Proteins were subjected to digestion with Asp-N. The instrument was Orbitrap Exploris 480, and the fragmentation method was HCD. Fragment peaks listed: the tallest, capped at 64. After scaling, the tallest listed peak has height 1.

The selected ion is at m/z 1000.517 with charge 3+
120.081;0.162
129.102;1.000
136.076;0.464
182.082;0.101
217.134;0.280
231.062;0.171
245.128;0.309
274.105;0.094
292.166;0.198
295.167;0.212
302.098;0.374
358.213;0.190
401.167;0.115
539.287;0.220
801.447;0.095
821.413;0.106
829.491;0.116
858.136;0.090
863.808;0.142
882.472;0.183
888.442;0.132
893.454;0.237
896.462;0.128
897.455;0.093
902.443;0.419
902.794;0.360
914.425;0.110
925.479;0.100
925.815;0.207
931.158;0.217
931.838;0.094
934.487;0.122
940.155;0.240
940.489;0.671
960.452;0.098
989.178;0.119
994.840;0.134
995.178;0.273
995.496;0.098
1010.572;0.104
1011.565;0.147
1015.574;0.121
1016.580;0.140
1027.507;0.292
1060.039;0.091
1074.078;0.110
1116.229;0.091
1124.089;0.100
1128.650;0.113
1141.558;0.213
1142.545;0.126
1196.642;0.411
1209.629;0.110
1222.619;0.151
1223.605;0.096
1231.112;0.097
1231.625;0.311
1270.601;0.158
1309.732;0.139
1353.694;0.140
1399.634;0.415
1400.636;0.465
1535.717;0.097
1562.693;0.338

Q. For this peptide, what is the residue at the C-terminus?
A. Tyrosine, i.e. Y.

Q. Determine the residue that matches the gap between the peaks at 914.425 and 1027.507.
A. Peak-to-peak difference 113.082; matches leucine or isoleucine (L/I), residue mass 113.084.

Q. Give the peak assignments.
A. 182.082 is y1; 295.167 is y2; 539.287 is y4; 882.472 is y7; 1010.572 is y8; 1196.642 is y9; 1309.732 is y10; 231.062 is b2; 302.098 is b3; 401.167 is b4; 914.425 is b8; 1027.507 is b9; 1141.558 is b10; 1270.601 is b11; 1399.634 is b12; 1562.693 is b13; 902.443 is b15++; 995.496 is b16++; 1231.112 is b20++; 1222.619 is b20-NH3++; 274.105 is a3; 994.840 is prec-NH3+++; 358.213 is PFL internal; 120.081 is imm F; 136.076 is imm Y; 995.178 is prec-NH3+++ iso1; 1400.636 is b12 iso1

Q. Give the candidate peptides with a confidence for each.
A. DDAVEERVINEEYKIWKKNTPFLY
How sure: 90%
Alternative assignments: none found